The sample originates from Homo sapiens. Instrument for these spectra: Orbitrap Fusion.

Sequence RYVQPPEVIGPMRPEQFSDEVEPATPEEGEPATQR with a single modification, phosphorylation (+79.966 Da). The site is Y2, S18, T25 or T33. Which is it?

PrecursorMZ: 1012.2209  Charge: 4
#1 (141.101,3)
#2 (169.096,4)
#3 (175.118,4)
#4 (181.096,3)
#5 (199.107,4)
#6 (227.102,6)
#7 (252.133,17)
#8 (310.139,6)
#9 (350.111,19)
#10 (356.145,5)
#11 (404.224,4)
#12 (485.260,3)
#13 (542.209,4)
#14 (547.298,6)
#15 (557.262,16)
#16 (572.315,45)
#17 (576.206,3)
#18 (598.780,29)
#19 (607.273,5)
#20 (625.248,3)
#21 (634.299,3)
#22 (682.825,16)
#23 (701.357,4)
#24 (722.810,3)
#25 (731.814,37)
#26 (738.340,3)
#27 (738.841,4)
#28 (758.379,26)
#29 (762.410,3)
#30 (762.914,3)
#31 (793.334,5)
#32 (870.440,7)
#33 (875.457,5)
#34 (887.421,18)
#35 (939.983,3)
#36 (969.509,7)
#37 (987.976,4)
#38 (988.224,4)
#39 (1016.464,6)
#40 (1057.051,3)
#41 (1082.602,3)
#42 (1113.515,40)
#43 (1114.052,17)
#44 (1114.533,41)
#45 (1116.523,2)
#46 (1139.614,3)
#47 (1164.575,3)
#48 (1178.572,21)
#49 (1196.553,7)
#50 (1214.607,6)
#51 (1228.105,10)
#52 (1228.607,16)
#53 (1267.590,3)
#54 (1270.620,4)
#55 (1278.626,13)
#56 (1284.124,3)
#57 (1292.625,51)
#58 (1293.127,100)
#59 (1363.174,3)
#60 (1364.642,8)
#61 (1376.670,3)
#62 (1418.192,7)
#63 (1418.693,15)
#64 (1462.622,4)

y13^2 at 731.814, b20^2 at 1178.572 and b22^2 at 1292.625: consistent with T25, not with S18. Supporting ion data: y5 at 572.315, y7 at 758.379 and y10 at 1113.515. Fit: T25, not T33. y13^2 at 731.814, b20^2 at 1178.572 and b22^2 at 1292.625 can be explained by T25 but not by Y2. Site: T25. Peptide: RYVQPPEVIGPMRPEQFSDEVEPAT[+79.9663]PEEGEPATQR.

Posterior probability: 99%
Labelled peaks: b22^2 iso1 at 1293.127 | b22^2 at 1292.625 | y5 at 572.315 | y10 iso1 at 1114.533 | y10 at 1113.515 | y13^2 at 731.814 | y11-98^2 at 598.780 | y7 at 758.379 | b20^2 at 1178.572 | internal PAT[+79.9663] at 350.111 | y8 at 887.421 | b19^2 at 1114.052 | y10^2 at 557.262 | b21^2 iso1 at 1228.607 | y13-98^2 at 682.825 | b25-98^2 iso1 at 1418.693 | b21^2 at 1228.105 | y13-98 at 1364.642 | b25-98^2 at 1418.192 | b8 at 969.509 | y11-98 at 1196.553 | b7 at 870.440 | b4 at 547.298 | y9 at 1016.464 | internal PE at 227.102 | b15^2 at 875.457 | internal PEE at 356.145 | internal PE-28 at 199.107 | internal PEEGE at 542.209 | y3 at 404.224 | y13 at 1462.622 | y6 at 701.357 | internal PA at 169.096 | y1 at 175.118 | y12-98^2 at 634.299 | b22-17^2 at 1284.124 | b8^2 at 485.260 | b13^2 iso1 at 762.914 | b10 at 1139.614 | b24^2 at 1376.670 | b13^2 at 762.410 | y13-18^2 at 722.810 | b9 at 1082.602 | internal PA-28 at 141.101 | internal PAT[+79.9663]PE at 576.206 | y12-98 at 1267.590